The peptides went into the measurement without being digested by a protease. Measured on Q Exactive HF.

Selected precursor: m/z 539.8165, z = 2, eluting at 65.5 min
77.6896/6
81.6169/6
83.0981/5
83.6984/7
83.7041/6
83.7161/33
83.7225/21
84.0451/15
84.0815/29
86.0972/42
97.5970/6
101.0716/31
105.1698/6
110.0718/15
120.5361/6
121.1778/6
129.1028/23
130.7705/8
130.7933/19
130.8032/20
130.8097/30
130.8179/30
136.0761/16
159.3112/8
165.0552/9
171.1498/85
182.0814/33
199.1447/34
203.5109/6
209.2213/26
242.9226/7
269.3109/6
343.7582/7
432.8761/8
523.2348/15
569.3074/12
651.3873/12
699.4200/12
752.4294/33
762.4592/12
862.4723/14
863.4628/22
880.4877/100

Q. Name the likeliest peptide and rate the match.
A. VVQTLRSLY
Probability correct: 99%
Competing matches: n/a

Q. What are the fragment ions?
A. 880.4877 y7 | 171.1498 a2 | 86.0972 imm. L/I | 199.1447 b2 | 182.0814 y1 | 752.4294 y6 | 101.0716 imm. Q | 863.4628 y7-NH3 | 136.0761 imm. Y | 84.0451 imm. Q-NH3 | 862.4723 y7-H2O | 651.3873 y5

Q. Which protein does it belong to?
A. Nipped-B-like protein (NIPBL, Q6KC79), residues 2788 to 2796.

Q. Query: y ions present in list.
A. y1, y5, y6 and y7.